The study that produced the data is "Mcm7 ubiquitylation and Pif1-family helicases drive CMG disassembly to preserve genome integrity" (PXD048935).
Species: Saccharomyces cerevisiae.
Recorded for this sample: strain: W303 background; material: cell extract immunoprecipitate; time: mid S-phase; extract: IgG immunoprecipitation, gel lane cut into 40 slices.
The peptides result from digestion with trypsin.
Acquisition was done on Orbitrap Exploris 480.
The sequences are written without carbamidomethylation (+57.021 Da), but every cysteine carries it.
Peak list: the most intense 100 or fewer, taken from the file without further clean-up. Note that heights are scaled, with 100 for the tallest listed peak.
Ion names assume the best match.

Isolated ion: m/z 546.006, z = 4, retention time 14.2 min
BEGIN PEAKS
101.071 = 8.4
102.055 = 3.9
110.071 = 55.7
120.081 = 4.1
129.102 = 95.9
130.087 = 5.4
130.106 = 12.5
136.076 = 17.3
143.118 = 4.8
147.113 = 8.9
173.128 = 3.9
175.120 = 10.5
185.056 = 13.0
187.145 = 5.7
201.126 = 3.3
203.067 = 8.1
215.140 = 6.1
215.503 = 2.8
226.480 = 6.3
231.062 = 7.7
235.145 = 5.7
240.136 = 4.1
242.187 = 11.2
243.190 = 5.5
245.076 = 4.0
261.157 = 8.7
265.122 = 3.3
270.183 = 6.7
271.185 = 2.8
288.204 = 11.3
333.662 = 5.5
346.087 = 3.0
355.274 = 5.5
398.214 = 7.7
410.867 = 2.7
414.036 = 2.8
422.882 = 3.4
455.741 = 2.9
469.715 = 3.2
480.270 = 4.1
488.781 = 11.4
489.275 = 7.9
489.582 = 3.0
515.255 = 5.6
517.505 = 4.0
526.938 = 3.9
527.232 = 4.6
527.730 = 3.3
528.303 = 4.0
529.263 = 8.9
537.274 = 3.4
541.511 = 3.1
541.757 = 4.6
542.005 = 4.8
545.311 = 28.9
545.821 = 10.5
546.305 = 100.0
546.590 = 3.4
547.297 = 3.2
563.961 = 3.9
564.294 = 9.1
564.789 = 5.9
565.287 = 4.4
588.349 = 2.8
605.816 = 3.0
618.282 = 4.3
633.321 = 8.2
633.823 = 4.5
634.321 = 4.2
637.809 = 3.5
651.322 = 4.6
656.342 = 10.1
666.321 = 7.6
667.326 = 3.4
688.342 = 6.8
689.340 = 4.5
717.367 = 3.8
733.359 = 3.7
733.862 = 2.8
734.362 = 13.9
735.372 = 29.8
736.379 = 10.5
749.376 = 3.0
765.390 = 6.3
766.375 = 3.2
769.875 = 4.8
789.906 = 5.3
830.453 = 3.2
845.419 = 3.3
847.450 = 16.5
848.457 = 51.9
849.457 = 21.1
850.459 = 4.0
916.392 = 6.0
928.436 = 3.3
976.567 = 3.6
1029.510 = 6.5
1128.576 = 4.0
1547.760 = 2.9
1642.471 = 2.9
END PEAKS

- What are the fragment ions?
  147.113: y1
261.157: y2
398.214: y3
529.263: y4
666.321: y5
333.662: y5^2+
765.390: y6
928.436: y7
1029.510: y8
515.255: y8^2+
1128.576: y9
633.321: y10^2+
733.359: y12^2+
789.906: y13^2+
526.938: y13^3+
231.062: b2
346.087: b3
916.392: b8
527.232: b9^2+
129.102: y1-H2O
130.087: y1-NH3
845.419: y14-NH3^2+
618.282: b11-H2O^2+
203.067: a2
541.511: prec-H2O^4+
541.757: prec-NH3^4+
102.055: imm(E)
110.071: imm(H)
136.076: imm(Y)
130.106: y1-H2O 13C
527.730: b9^2+ 13C
542.005: prec-NH3^4+ 13C
633.823: y10^2+ 13C
634.321: y10^2+ 13C2
667.326: y5 13C
733.862: y12^2+ 13C

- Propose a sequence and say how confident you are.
  - DDDEKLAEHVTYVHMHNK: 99%

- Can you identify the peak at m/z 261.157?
  Assignment for m/z 261.157: y2, i.e. the last 2 residues (NK), charge 1+.

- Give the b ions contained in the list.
  b2, b3, b8 and b9.